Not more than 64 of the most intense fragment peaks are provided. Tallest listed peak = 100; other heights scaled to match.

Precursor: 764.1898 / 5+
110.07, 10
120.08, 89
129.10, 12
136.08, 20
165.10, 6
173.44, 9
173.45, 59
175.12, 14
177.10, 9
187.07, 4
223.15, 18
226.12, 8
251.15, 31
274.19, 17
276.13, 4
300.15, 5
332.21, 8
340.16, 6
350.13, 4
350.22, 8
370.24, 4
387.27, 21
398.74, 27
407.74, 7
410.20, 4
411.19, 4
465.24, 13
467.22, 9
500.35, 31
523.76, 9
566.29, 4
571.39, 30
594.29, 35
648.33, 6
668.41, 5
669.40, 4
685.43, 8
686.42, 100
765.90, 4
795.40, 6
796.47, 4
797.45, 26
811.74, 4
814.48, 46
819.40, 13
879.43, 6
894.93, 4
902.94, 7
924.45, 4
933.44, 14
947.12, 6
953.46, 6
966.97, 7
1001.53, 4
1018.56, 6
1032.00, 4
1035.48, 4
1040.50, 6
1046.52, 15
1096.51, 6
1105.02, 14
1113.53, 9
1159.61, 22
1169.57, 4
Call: HLVDEPQNLIKQNC(+57.02)DQFEKLGEYGFQN(+0.98)ALIVR (90%); else HLVDEPQNLIKQNC(+57.02)DQFEKLGEYGFQ(+0.98)NALIVR (5%)
These differ only in where the modification sits.
Molecular formula: C169H262N46O53S; Monoisotopic mass: 3815.8941 Da; Mass error: +4.8 ppm; Matched intensity: 77%; Cleavages seen: 20 of 31; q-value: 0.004; Measured neutral mass: 3815.913 Da
Peak labels for the first candidate: immonium H 110.07, immonium F 120.08, immonium Y 136.08, y1 175.12, int GE 187.07, a2 223.15, int PQ 226.12, b2 251.15, y2 274.19, int QF 276.13, int LGE 300.15, b3-H2O 332.21, int PQN 340.16, int GEY 350.13, b3 350.22, y3-NH3 370.24, y3 387.27, y7^2+ 407.74, b7^2+ 410.20, b4 465.24, b8^2+ 467.22, y4 500.35, b9^2+ 523.76, a5 566.29, y5 571.39, b5 594.29, y6-NH3 669.40, y6 686.42, y7-NH3 797.45, y7 814.48, b7 819.40, b22^3+ 879.43, b15^2+ 902.94, b8 933.44, b16^2+ 966.97, y9-NH3 1001.53, b17^2+ 1040.50, b9 1046.52, b18-NH3^2+ 1096.51, b18^2+ 1105.02, b10 1159.61

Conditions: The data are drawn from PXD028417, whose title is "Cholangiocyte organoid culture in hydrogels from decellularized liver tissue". This one is from Homo sapiens. Human intrahepatic cholangiocyte organoids were grown in hydrogels made from decellularized human liver extracellular matrix or in mouse tumor-derived basement membrane extract. Cells were labelled with heavy SILAC amino acids so that cell-produced proteins could be separated from hydrogel-derived ECM, and cell-free hydrogels served as negative controls. Lyophilized organoid/hydrogel samples extracted in 8 M urea, reduced, alkylated, trypsin digested, C18 desalted; nanoLC (PepMap C18, 2 h gradient) on Orbitrap Fusion, positive DDA with HCD. Experimental condition: run type: medium control; material: liver extracellular matrix hydrogel without cells; medium: human liver extracellular matrix hydrogel. The sample was digested using trypsin. MS/MS on Orbitrap Fusion, fragmentation by HCD.